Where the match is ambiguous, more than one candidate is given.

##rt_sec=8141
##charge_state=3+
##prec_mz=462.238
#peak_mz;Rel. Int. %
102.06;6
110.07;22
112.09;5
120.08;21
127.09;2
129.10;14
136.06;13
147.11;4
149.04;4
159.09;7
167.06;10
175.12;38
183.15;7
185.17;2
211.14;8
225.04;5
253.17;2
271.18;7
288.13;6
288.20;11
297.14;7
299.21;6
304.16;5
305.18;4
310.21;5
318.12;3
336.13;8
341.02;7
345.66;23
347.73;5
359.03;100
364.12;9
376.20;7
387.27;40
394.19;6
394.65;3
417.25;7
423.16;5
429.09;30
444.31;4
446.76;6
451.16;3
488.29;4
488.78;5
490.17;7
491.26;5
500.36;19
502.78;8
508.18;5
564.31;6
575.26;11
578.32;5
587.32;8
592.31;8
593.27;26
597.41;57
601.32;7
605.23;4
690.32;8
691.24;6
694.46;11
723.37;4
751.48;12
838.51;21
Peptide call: LS[Phospho]EHSGPPIVIR
Posterior probability: 99%
Mods: phosphorylation on S2
Theoretical neutral mass: 1383.6912 Da
Matched intensity: 50%
Organism: Homo sapiens
Neutral mass: 1383.692 Da
Assignments: 102.06 = immonium E, 110.07 = immonium H, 112.09 = immonium R-17, 175.12 = y1, 183.15 = PI-28 internal, 211.14 = PI internal, 271.18 = y2-17, 288.20 = y2, 297.14 = b6-98(2+), 299.21 = y5(2+), 310.21 = PIV internal, 345.66 = b7-98(2+), 347.73 = y6(2+), 387.27 = y3, 394.19 = b8-98(2+), 394.65 = b7(2+), 488.29 = y9(2+), 500.36 = y4, 587.32 = y11-98(2+), 593.27 = b6-98, 597.41 = y5, 690.32 = b7-98, 691.24 = b6, 694.46 = y6, 751.48 = y7, 838.51 = y8

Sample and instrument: Taxon: Homo sapiens. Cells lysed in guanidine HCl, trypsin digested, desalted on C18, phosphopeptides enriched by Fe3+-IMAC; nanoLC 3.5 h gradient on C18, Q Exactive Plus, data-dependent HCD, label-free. Sample conditions: health: multiple myeloma; strain: AMO-1; extract: phosphopeptide enrichment (Fe3+-IMAC). Enzyme: trypsin. Spectra were recorded on Q Exactive Plus using HCD fragmentation.